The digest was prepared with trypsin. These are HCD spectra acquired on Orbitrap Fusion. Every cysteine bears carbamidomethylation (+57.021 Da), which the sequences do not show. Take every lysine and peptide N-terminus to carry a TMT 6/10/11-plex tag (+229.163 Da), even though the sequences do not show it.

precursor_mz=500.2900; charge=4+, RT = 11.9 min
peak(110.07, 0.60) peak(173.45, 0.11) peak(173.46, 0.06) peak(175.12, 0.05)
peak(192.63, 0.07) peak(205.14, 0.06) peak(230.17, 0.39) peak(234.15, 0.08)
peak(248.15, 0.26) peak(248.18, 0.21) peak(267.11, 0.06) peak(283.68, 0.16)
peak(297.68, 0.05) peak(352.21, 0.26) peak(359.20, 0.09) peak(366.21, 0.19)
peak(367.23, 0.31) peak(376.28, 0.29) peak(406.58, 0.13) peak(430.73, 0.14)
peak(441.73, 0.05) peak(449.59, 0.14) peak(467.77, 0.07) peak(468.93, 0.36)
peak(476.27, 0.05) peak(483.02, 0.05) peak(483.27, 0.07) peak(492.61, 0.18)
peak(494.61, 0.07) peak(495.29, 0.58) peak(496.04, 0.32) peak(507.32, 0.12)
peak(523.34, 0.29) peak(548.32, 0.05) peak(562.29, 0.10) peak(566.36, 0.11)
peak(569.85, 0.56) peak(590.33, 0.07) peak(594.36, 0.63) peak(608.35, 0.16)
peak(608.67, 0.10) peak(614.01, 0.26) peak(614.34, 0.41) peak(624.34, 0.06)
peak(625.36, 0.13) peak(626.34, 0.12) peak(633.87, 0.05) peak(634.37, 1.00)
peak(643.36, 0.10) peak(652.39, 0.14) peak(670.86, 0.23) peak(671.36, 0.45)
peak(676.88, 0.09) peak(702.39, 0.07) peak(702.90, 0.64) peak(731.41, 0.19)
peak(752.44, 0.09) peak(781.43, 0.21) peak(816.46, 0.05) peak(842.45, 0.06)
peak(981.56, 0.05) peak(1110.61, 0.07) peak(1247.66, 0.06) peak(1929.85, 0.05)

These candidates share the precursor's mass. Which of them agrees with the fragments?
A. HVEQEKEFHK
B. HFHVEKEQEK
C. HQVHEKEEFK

Answer: C (HQVHEKEEFK).

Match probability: 0.99
Labelled peaks:
376.28	y1
523.34	y2
652.39	y3
781.43	y4
569.85	y5²⁺
634.37	y6²⁺
702.90	y7²⁺
468.93	y7³⁺
752.44	y8²⁺
816.46	y9²⁺
367.23	b1
495.29	b2
248.15	b2²⁺
594.36	b3
297.68	b3²⁺
731.41	b4
366.21	b4²⁺
430.73	b5²⁺
406.58	b6³⁺
449.59	b7³⁺
492.61	b8³⁺
625.36	y6-H2O²⁺
842.45	b5-H2O
566.36	a3
496.04	p-NH3⁴⁺
267.11	internal-HE
110.07	imm(H)
230.17	tag ion